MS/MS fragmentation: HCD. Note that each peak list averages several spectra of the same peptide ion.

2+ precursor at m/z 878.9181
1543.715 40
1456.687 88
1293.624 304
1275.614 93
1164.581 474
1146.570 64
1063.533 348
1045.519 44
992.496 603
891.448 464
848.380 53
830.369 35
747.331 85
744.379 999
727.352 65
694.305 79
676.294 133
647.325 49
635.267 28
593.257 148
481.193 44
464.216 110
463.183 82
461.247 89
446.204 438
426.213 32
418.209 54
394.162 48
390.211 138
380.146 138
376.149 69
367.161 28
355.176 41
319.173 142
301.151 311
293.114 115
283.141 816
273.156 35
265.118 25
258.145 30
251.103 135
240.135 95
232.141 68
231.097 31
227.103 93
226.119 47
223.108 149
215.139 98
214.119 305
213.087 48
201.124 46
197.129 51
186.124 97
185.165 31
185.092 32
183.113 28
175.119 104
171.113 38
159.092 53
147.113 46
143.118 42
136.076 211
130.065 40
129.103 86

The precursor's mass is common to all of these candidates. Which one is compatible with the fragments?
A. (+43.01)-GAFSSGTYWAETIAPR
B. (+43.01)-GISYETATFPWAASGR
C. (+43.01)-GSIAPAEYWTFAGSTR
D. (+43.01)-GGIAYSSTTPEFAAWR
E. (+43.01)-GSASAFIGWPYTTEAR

The answer is (+43.01)-GISYETATFPWAASGR, option B. b and y ions matched in the spectrum: 1 for A, 19 for B, 3 for C, 1 for D and 1 for E.

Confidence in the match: 99%
Peak labels: 744.379 y7, 283.141 b3-H2O, 992.496 y9, 1164.581 y11, 891.448 y8, 446.204 b4-H2O, 1063.533 y10, 301.151 b3, 214.119 b2, 1293.624 y12, 136.076 imm Y, 223.108 int. SY-CO, 593.257 b5, 319.173 y3, 380.146 int. SYE, 390.211 y4, 251.103 int. SY, 676.294 b6-H2O, 293.114 int. YE, 464.216 b4, 175.119 y1, 186.124 a2, 1275.614 y12-H2O, 461.247 y5, 1456.687 y13, 747.331 b7-H2O, 694.305 b6, 376.149 int. YET-H2O, 232.141 y2, 727.352 y7-NH3, 1146.570 y11-H2O, 848.380 b8-H2O, 159.092 imm W, 647.325 y6, 213.087 int. ET-H2O, 394.162 int. YET, 201.124 int. IS, 481.193 int. SYET, 1045.519 y10-H2O, 355.176 int. PWA, 1543.715 y14, 273.156 a3, 426.213 int. PWAA, 231.097 int. ET, 183.113 int. IS-H2O, 265.118 int. YE-CO